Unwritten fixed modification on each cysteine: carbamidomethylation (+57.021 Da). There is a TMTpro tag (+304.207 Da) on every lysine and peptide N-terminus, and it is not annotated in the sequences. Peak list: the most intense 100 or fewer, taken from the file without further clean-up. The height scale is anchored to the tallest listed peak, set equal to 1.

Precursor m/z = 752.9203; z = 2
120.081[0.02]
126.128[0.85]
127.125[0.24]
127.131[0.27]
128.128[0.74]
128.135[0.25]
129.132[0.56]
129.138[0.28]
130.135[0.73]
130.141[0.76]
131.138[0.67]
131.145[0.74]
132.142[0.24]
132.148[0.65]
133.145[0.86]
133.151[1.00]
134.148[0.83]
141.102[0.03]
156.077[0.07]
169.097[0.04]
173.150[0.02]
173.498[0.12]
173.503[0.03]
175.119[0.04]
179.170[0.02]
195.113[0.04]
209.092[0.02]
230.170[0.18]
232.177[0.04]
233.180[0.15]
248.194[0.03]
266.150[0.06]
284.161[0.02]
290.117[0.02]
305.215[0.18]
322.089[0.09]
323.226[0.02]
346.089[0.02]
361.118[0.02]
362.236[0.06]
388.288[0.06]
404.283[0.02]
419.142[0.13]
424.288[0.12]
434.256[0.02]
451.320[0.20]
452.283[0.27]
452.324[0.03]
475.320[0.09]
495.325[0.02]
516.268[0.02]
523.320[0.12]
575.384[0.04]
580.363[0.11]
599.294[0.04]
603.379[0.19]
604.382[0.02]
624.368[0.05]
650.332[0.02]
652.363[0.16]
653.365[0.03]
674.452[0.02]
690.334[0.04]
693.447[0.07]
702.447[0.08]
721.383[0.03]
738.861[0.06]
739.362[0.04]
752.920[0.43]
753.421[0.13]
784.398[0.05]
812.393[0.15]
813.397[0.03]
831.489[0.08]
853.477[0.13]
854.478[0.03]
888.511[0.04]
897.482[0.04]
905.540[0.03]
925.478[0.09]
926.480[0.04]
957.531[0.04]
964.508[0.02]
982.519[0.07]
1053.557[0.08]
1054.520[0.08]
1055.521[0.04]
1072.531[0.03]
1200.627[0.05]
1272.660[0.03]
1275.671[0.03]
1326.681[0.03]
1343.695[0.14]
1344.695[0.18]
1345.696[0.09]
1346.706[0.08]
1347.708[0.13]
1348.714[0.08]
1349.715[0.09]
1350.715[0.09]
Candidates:
  FAECLEK (0.99)
Mods: only the fixed ones | Chemical formula: C55[13C]14H111N11[15N]4O19S | Calculated monoisotopic mass: 1503.8252 Da | Mass error: +0.5 ppm | Explained intensity: 79% | Cleavages seen: 6 of 6 | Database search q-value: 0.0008 | Residues whose order the peaks leave open: none
Peak annotations: 451.32 y1 +K | 580.36 y2 +E | 693.45 y3 +L | 853.48 y4 +C | 982.52 y5 +E | 1053.56 y6 +A | 452.28 b1 +F | 523.32 b2 +A | 652.36 b3 +E | 812.39 b4 +C | 925.48 b5 +L | 1054.52 b6 +E | 964.51 y5-H2O | 424.29 a1 | 495.33 a2 | 624.37 a3 | 784.40 a4 | 897.48 a5 | 752.92 p^2+ | 361.12 int(AEC) | 120.08 F immonium | 305.22 whole tag | 126.13 tag reporter | 127.13 tag reporter | 127.13 tag reporter | 128.13 tag reporter | 128.14 tag reporter | 129.13 tag reporter | 129.14 tag reporter | 130.14 tag reporter | 130.14 tag reporter | 131.14 tag reporter | 131.15 tag reporter | 132.14 tag reporter | 132.15 tag reporter | 133.15 tag reporter | 133.15 tag reporter | 134.15 tag reporter | 452.32 y1 13C | 653.37 b3 13C | 753.42 p^2+ 13C | 813.40 b4 13C | 854.48 y4 13C | 926.48 b5 13C | 1055.52 b6 13C

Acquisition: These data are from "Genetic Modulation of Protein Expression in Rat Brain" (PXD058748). This one is from Rattus norvegicus. Sample conditions: material: whole brain. Digestion: trypsin. Acquisition: HCD on Orbitrap Fusion.